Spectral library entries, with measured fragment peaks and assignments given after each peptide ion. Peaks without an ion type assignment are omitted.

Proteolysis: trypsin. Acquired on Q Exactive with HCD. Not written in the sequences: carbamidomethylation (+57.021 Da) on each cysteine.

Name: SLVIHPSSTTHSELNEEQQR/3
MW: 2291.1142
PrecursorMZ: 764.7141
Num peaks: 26
173.1288 97 a_2
175.1191 33 y_1
200.1382 13 LN-CO internal
201.1235 100 b_2
223.1545 18 IH-CO internal
228.1340 12 LN internal
235.1187 34 HP internal
251.1507 28 IH internal
300.1920 84 b_3
350.2198 16 VIH internal
413.2749 18 b_4
431.2352 13 y_3
522.3405 21 a_5
550.3357 22 b_5
560.2781 14 y_4
611.2771 14 PSSTTH internal
803.3669 23 y_6
863.3932 16 y_15-NH3++
871.8973 79 y_15++
916.4529 27 y_7
931.4401 22 b_17++
1023.5469 13 b_10
1045.4977 33 y_8
1046.4967 70 y_18++
1132.5321 62 y_9
1269.5764 16 y_10
Confidence in the match: confident

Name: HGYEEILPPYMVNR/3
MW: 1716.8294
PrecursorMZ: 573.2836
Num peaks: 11
136.0759 100 immonium Y
175.1194 25 y_1
195.0888 8 b_2
390.1981 9 y_6++
438.7244 19 y_7++
519.2711 13 y_4
616.2338 22 b_5
682.3351 14 y_5
729.3149 22 b_6
779.3838 34 y_6
876.4416 21 y_7
Confidence in the match: confident

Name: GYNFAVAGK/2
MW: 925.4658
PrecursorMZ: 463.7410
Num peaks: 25
120.0811 5 immonium F
129.1026 8 y_1-H2O
130.0866 3 y_1-NH3
136.0759 100 immonium Y
143.1180 3 AV-CO internal
147.1130 6 y_1
171.1131 3 AV internal
186.1225 5 y_2-H2O
193.0974 49 a_2
204.1345 13 y_2
219.1131 4 FA internal
221.0924 5 b_2
234.1235 5 NF-CO internal
262.1189 9 NF internal
275.1715 22 y_3
278.1135 1 YN internal
318.1822 2 FAV internal
333.1563 12 NFA internal
335.1341 2 b_3
374.2406 10 y_4
432.2250 3 NFAV internal
445.2775 10 y_5
592.3459 7 y_6
689.3625 4 y_7-NH3
706.3893 9 y_7
Confidence in the match: confident

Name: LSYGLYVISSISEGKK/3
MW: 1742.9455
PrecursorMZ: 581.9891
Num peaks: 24
129.1023 62 y_1-H2O
130.0862 12 y_1-NH3
136.0758 100 immonium Y
147.1129 28 y_1
173.1283 57 a_2
183.1126 14 b_2-H2O
186.1238 16 GK internal
187.0714 9 EG internal
201.1235 42 b_2
221.0927 11 YG internal
235.1446 15 YV-CO internal
263.1399 12 YV internal
275.2085 13 y_2
308.1234 20 SYG internal
332.2290 16 y_3
334.1766 31 YGL internal
403.1975 11 b_4-H2O
433.2415 7 GLYV internal
548.3033 18 y_5
748.4241 13 y_7
835.4534 43 y_8
948.5353 44 y_9
1047.5984 24 y_10
1210.6681 17 y_11
Confidence in the match: confident

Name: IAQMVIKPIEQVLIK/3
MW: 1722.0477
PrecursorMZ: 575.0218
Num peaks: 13
129.1023 100 y_1-H2O
130.0866 23 y_1-NH3
147.1128 27 y_1
157.1337 25 a_2
185.1282 19 b_2
242.1860 13 y_2-H2O
260.1971 13 y_2
313.1861 10 b_3
373.2797 7 y_3
534.3458 7 y_9++
939.5901 43 y_8
1067.6771 10 y_9
1180.7655 7 y_10
Confidence in the match: confident